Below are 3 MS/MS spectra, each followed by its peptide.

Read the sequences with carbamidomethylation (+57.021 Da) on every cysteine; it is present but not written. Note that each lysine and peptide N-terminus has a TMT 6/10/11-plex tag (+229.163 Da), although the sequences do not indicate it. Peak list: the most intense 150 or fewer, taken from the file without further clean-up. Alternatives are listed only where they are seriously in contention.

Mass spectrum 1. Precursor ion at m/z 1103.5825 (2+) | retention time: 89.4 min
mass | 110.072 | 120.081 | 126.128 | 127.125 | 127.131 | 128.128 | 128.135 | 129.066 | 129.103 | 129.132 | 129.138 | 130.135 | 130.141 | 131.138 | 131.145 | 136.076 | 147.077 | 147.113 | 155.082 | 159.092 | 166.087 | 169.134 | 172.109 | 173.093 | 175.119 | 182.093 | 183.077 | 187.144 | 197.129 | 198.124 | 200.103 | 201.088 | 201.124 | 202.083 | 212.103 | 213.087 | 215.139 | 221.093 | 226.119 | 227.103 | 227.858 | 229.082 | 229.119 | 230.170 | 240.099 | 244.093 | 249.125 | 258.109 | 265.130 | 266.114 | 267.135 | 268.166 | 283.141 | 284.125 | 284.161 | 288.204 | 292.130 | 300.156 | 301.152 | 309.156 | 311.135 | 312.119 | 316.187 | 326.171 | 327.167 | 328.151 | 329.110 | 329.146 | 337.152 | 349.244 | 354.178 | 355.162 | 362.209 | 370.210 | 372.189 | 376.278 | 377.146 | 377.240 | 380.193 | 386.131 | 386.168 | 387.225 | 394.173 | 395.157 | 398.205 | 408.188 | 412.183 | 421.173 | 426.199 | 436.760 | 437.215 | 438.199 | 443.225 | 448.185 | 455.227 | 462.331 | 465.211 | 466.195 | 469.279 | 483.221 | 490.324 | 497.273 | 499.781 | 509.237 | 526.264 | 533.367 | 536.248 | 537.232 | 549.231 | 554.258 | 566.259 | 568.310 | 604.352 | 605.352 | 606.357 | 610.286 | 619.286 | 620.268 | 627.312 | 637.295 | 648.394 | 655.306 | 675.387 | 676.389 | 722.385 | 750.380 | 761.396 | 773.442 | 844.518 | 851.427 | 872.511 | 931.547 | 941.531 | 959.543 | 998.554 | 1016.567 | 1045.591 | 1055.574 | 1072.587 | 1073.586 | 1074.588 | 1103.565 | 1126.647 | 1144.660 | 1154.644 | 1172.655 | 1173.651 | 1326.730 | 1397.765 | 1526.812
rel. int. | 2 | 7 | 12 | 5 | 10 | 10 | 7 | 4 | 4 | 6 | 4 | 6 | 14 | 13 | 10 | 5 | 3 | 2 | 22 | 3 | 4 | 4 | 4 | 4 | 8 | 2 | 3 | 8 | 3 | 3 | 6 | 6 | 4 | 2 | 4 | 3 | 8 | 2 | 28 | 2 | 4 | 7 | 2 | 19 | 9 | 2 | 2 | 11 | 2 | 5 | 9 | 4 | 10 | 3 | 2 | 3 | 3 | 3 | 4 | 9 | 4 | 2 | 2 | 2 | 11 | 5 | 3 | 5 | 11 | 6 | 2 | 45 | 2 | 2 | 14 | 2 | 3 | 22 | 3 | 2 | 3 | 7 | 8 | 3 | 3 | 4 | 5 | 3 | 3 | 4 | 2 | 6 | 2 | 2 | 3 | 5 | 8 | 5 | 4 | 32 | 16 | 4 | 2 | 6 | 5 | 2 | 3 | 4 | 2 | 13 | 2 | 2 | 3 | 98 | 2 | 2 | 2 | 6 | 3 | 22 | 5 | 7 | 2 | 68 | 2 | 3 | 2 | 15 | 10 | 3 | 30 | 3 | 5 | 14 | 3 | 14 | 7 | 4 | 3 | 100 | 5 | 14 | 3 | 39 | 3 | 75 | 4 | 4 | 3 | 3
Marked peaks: 120.081 -> imm. F, 126.128 -> tag reporter, 127.125 -> tag reporter, 127.131 -> tag reporter, 128.128 -> tag reporter, 128.135 -> tag reporter, 129.066 -> GA internal, 129.132 -> tag reporter, 129.138 -> tag reporter, 130.135 -> tag reporter, 130.141 -> tag reporter, 131.138 -> tag reporter, 131.145 -> tag reporter, 155.082 -> PG internal, 166.087 -> y1, 169.134 -> PV-CO internal, 172.109 -> QA-CO internal, 173.093 -> AT internal, 183.077 -> AE-H2O internal, 187.144 -> TL-CO internal, 197.129 -> PV internal, 200.103 -> QA internal, 201.088 -> AE internal, 201.124 -> ID-CO internal, 202.083 -> SGG internal, 215.139 -> TL internal, 226.119 -> PGA internal, 229.119 -> ID internal, 230.170 -> whole tag, 240.099 -> EQ-H2O internal, 249.125 -> y2-H2O, 258.109 -> EQ internal, 267.135 -> y2, 268.166 -> APV internal, 283.141 -> QAT-H2O internal, 284.125 -> DAP internal, 284.161 -> PVS internal, 300.156 -> IDA internal, 301.152 -> QAT internal, 311.135 -> AEQ-H2O internal, 316.187 -> TLT internal, 329.146 -> AEQ internal, 349.244 -> a1, 355.162 -> PGAE internal, 362.209 -> y3-H2O, 377.240 -> b1, 386.168 -> GAEQ internal, 387.225 -> ATLT internal, 398.205 -> PVSGG internal, 462.331 -> a2, 483.221 -> PGAEQ internal, 490.324 -> b2, 497.273 -> PVSGGV internal, 554.258 -> PGAEQA internal, 605.352 -> b3, 606.357 -> b3+i, 648.394 -> a4, 676.389 -> b4, 773.442 -> b5, 844.518 -> a6, 872.511 -> b6, 931.547 -> a7, 941.531 -> b7-H2O, 959.543 -> b7, 998.554 -> b8-H2O, 1016.567 -> b8, 1045.591 -> a9, 1055.574 -> b9-H2O, 1073.586 -> b9, 1074.588 -> b9+i, 1144.660 -> a10, 1154.644 -> b10-H2O, 1172.655 -> b10, 1173.651 -> b10+i, 1326.730 -> b12, 1397.765 -> b13, 1526.812 -> b14
Peptide: FIDAPVSGGVPGAEQATLTF, probability 0.99

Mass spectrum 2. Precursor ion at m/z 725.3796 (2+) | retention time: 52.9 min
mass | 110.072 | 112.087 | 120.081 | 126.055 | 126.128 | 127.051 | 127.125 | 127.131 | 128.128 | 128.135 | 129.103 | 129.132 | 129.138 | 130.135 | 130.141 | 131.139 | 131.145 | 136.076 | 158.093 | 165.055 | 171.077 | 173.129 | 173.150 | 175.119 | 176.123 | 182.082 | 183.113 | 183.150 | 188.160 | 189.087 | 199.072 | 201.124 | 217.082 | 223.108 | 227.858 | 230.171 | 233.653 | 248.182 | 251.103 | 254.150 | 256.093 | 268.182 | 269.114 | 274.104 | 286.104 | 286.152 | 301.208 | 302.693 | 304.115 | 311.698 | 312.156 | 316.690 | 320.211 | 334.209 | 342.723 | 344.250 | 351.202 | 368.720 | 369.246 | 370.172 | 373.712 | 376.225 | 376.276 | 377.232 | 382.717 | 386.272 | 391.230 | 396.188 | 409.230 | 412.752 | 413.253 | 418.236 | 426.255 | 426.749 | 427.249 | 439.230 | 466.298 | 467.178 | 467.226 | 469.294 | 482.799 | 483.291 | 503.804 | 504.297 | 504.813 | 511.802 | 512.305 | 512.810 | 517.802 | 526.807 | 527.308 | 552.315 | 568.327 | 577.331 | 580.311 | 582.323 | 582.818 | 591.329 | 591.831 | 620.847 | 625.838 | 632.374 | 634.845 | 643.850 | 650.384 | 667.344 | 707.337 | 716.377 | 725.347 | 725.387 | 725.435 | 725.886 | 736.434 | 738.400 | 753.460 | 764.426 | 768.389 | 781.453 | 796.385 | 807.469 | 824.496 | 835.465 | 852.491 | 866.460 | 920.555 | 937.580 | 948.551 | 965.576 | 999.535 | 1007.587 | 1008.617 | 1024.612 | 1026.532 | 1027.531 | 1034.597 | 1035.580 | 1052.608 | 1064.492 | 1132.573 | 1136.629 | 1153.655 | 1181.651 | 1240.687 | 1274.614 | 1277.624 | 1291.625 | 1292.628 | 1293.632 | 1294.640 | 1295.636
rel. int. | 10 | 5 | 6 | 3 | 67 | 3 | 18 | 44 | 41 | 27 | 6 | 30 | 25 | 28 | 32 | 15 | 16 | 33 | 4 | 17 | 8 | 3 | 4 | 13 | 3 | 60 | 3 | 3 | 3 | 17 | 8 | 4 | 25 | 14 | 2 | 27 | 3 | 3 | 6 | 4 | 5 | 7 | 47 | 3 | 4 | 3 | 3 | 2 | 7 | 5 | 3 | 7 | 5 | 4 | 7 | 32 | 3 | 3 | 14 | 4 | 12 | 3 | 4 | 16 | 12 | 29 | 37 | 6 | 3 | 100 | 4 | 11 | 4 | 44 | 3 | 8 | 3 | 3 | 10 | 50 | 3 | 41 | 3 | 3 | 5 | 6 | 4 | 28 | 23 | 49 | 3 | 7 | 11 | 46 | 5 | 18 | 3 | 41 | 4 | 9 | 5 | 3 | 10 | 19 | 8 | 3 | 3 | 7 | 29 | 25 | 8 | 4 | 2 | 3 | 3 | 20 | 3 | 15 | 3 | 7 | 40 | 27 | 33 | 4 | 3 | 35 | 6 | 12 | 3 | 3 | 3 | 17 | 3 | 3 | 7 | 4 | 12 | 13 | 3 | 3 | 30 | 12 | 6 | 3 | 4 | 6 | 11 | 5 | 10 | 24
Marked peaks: 112.087 -> imm. R-NH3, 126.128 -> tag reporter, 127.125 -> tag reporter, 127.131 -> tag reporter, 128.128 -> tag reporter, 128.135 -> tag reporter, 129.132 -> tag reporter, 129.138 -> tag reporter, 130.135 -> tag reporter, 130.141 -> tag reporter, 131.139 -> tag reporter, 131.145 -> tag reporter, 136.076 -> imm. Y, 173.129 -> LS-CO internal, 182.082 -> y1, 183.113 -> LS-H2O internal, 189.087 -> SE-CO internal, 199.072 -> SE-H2O internal, 201.124 -> LS internal, 217.082 -> SE internal, 230.171 -> whole tag, 251.103 -> y2-H2O, 269.114 -> y2, 286.104 -> SES-H2O internal, 304.115 -> SES internal, 370.172 -> PSNA internal, 382.717 -> b5-NH3(2+), 386.272 -> b1, 391.230 -> b5(2+), 396.188 -> PPSN internal, 418.236 -> b6-NH3(2+), 426.749 -> b6(2+), 427.249 -> b6(2+)+i, 466.298 -> b2-NH3, 467.178 -> y4-H2O, 467.226 -> PPSNA internal, 483.291 -> b7(2+), 517.802 -> b8-H2O(2+), 526.807 -> b8(2+), 527.308 -> b8(2+)+i, 580.311 -> PPSNAL internal, 582.323 -> b9-H2O(2+), 591.329 -> b9(2+), 591.831 -> b9(2+)+i, 625.838 -> b10-H2O(2+), 634.845 -> b10(2+), 650.384 -> b4-NH3, 716.377 -> p-H2O(2+), 725.387 -> p(2+), 725.886 -> p(2+)+i, 753.460 -> a5, 764.426 -> b5-NH3, 781.453 -> b5, 824.496 -> a6, 835.465 -> b6-NH3, 852.491 -> b6, 937.580 -> a7, 948.551 -> b7-NH3, 965.576 -> b7, 1024.612 -> a8, 1034.597 -> b8-H2O, 1035.580 -> b8-NH3, 1052.608 -> b8, 1064.492 -> y10, 1153.655 -> a9, 1181.651 -> b9
Peptide: RPPSNALSESY, probability 0.99

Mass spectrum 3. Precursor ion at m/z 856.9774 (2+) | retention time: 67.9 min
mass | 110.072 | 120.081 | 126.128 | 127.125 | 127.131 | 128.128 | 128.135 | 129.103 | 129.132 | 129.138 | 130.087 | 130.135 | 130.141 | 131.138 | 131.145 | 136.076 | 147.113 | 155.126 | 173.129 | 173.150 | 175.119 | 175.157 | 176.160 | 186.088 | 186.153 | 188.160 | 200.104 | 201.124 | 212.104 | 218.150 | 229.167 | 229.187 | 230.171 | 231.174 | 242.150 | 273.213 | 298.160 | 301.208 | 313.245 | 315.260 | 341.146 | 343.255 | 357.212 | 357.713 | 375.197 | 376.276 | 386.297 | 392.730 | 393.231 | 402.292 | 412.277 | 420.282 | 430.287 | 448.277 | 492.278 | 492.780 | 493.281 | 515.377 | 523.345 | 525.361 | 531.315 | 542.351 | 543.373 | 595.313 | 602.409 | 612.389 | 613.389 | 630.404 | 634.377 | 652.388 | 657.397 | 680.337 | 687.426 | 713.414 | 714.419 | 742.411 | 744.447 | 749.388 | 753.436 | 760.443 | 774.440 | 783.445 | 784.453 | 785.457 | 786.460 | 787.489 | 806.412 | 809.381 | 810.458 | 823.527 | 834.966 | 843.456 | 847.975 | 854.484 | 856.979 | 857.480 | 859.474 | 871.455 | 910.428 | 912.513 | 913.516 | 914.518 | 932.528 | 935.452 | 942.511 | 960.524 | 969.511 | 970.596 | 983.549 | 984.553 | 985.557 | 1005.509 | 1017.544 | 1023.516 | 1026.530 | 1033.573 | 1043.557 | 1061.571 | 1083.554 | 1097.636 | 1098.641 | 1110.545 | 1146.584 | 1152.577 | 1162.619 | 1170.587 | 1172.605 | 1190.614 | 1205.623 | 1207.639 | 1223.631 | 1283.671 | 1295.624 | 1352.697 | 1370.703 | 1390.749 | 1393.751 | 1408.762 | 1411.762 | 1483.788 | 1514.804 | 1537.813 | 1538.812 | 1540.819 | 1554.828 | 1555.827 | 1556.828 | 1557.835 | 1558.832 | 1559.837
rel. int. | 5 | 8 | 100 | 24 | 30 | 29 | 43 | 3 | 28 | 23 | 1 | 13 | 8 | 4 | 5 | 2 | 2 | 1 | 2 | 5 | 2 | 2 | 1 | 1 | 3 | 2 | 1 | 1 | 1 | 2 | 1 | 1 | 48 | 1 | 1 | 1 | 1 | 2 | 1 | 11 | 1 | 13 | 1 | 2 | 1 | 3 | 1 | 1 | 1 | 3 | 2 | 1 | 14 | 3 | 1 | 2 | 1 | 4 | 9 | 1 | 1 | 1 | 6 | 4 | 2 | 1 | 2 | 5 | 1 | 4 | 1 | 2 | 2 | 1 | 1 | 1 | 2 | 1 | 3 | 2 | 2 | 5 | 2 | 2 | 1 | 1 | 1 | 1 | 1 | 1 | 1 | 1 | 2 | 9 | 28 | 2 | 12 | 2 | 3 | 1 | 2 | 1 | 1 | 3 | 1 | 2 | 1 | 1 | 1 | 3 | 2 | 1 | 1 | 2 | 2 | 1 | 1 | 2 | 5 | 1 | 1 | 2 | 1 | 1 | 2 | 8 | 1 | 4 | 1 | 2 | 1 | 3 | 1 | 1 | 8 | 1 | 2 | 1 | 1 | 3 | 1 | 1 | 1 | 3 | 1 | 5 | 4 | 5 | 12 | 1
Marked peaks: 120.081 -> imm. F, 126.128 -> tag reporter, 127.125 -> tag reporter, 127.131 -> tag reporter, 128.128 -> tag reporter, 128.135 -> tag reporter, 129.132 -> tag reporter, 129.138 -> tag reporter, 130.135 -> tag reporter, 130.141 -> tag reporter, 131.138 -> tag reporter, 131.145 -> tag reporter, 173.129 -> SL-CO internal, 201.124 -> SL internal, 230.171 -> whole tag, 231.174 -> whole tag+i, 315.260 -> a1, 343.255 -> b1, 402.292 -> a2, 412.277 -> b2-H2O, 430.287 -> b2, 515.377 -> a3, 523.345 -> y2, 525.361 -> b3-H2O, 543.373 -> b3, 602.409 -> a4, 612.389 -> b4-H2O, 630.404 -> b4, 634.377 -> y3-H2O, 652.388 -> y3, 687.426 -> b5, 744.447 -> b6, 753.436 -> y4, 774.440 -> b11(2+), 847.975 -> p-H2O(2+), 854.484 -> y5, 856.979 -> p(2+), 857.480 -> p(2+)+i, 859.474 -> b7, 932.528 -> a8, 942.511 -> b8-H2O, 960.524 -> b8, 969.511 -> y6, 1026.530 -> y7, 1033.573 -> a9, 1043.557 -> b9-H2O, 1061.571 -> b9, 1083.554 -> y8, 1152.577 -> y9-H2O, 1162.619 -> a10, 1170.587 -> y9, 1172.605 -> b10-H2O, 1190.614 -> b10, 1283.671 -> y10, 1352.697 -> y11-H2O, 1370.703 -> y11
Peptide: LSLSGGDTTEKF, probability 0.99

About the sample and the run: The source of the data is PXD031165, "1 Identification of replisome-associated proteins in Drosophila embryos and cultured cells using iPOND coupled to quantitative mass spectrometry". The sample originates from Drosophila melanogaster. Experimental condition: extract: iPOND streptavidin pull-down of EdU-labelled nascent chromatin; multiplexed conditions: EdU pulse and thymidine chase replicates. Proteins were subjected to digestion with trypsin. How were the ions fragmented? By HCD.